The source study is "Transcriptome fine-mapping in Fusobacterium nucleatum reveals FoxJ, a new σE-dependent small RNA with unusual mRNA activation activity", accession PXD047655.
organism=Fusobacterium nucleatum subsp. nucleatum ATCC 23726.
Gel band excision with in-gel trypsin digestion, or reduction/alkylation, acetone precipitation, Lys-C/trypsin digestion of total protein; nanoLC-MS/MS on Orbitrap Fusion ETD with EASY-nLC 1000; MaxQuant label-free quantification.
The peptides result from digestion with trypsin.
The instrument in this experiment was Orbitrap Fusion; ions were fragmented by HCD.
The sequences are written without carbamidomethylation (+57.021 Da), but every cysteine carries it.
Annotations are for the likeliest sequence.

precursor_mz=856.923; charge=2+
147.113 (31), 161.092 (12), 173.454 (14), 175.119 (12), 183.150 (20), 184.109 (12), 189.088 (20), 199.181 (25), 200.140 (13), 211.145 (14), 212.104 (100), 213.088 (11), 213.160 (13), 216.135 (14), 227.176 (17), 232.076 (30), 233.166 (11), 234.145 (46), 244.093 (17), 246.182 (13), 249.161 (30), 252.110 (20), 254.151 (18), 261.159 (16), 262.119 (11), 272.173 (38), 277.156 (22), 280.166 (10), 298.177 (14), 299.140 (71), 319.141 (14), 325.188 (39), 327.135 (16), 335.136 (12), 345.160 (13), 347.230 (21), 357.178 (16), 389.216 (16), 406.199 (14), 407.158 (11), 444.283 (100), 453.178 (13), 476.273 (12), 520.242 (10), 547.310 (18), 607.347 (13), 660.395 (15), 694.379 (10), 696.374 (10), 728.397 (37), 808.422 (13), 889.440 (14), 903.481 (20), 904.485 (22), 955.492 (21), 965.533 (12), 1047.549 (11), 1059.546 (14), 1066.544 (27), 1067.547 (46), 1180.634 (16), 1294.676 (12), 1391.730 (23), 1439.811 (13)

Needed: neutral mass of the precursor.
(m/z − 1.00728) × 2 = 1711.831 Da.

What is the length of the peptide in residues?
A total of 14 residues.

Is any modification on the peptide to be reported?
No modification to report.

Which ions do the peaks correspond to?
147.113 -> y1, 234.145 -> y2, 347.230 -> y3, 444.283 -> y4, 607.347 -> y5, 694.379 -> y6, 808.422 -> y7, 955.492 -> y8, 327.135 -> b2, 216.135 -> y2-H2O, 299.140 -> a2, 280.166 -> PIS-H2O internal, 298.177 -> PIS internal, 319.141 -> GNF internal, 335.136 -> YGN internal

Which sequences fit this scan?
YYGNFLFNSYPISK 99%
Likely co-fragmented peptide: TSMPNIYNELAETVK (2+), giving 189.088 -> b2, 246.182 -> y2, 476.273 -> y4, 547.310 -> y5, 660.395 -> y6, 903.481 -> y8, 1066.544 -> y9